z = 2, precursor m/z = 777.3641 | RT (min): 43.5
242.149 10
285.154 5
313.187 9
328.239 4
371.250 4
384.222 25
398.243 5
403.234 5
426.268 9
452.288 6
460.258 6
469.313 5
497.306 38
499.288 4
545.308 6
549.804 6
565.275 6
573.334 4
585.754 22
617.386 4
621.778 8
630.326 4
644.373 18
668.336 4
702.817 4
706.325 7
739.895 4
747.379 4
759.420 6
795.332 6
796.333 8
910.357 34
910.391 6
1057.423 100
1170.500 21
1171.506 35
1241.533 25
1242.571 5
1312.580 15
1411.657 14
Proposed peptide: AAVAALFDDDFQDR (99%)
Modifications: none; Monoisotopic mass: 1552.7158 Da; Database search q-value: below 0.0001; Protein's organism: Caulobacter vibrioides; Precursor neutral mass: 1552.714 Da; Termini: one end was not made by the enzyme
Peak assignments: 1057.423: y8, 497.306: b6, 910.357: y7, 1241.533: y10, 384.222: b5, 585.754: y9^2+, 1170.500: y9, 644.373: b7, 1312.580: y11, 1411.657: y12, 242.149: b3, 313.187: b4, 706.325: y12^2+, 565.275: y4, 795.332: y6, 403.234: internal AALF, 469.313: a6

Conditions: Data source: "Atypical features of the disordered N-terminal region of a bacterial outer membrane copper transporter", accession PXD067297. The sample was prepared from Caulobacter vibrioides NA1000. Recorded for this sample: strain: NA1000; medium: PYE. Digested with trypsin. The mass spectrometer was timsTOF Pro.